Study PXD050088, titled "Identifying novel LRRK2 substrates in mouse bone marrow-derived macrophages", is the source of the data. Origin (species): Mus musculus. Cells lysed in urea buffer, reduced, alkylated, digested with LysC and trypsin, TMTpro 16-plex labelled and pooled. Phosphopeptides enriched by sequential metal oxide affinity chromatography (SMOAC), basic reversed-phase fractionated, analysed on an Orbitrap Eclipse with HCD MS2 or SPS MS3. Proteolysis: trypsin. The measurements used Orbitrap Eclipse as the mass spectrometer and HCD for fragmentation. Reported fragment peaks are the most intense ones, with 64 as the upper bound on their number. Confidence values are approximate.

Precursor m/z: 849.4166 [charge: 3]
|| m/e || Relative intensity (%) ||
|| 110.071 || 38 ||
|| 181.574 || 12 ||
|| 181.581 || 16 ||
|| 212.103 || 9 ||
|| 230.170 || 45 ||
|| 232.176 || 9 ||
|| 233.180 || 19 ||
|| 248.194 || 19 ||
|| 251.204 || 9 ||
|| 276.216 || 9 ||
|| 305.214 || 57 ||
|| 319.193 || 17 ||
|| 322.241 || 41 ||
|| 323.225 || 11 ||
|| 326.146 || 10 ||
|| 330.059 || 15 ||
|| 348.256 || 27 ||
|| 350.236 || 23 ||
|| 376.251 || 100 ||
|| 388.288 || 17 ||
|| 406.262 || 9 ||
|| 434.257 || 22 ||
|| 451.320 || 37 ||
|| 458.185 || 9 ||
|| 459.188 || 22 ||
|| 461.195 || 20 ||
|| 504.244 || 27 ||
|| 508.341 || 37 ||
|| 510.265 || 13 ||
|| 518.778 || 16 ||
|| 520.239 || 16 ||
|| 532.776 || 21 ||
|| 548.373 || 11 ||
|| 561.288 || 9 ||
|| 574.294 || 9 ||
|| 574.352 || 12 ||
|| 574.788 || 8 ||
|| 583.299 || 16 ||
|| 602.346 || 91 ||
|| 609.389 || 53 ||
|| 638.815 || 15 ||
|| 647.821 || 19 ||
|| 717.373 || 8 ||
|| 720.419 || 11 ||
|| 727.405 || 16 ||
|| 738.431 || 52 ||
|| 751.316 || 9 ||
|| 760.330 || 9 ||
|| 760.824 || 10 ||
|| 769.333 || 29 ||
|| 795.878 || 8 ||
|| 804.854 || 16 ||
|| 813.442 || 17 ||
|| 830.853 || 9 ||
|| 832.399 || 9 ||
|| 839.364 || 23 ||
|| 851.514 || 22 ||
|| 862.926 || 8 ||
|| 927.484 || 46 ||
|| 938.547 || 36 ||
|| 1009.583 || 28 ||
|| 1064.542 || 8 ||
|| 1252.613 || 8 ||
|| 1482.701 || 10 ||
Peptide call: [TMTpro]-APEPNNHTEY[Phospho]ASIETGK[TMTpro] [secure]
Formula: C95[13C]14H171N24[15N]4O39P; Calculated monoisotopic mass: 2545.2347 Da; Matched intensity: 64%; Cleavages seen: 14 of 16; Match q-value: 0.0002; Precursor neutral mass: 2545.228 Da; Stretches of unproven order: P2-E3, P4-N5
Marked peaks: 110.071 is immonium H | 212.103 is internal PN | 305.214 is cleaved tag | 326.146 is internal PNN | 348.256 is a1 | 376.251 is b1 | 451.320 is y1 | 508.341 is y2 | 532.776 is b7^2+ | 574.294 is b8-18^2+ | 574.352 is a3 | 574.788 is b8-17^2+ | 583.299 is b8^2+ | 602.346 is b3 | 609.389 is y3 | 638.815 is b9-18^2+ | 647.821 is b9^2+ | 720.419 is y4-18 | 738.431 is y4 | 760.330 is b10-18^2+ | 760.824 is b10-17^2+ | 769.333 is b10^2+ | 804.854 is b11^2+ | 813.442 is b5 | 839.364 is b12-18^2+ | 851.514 is y5 | 927.484 is b6 | 938.547 is y6 | 1009.583 is y7 | 1064.542 is b7 | 1252.613 is y8 | 1482.701 is y10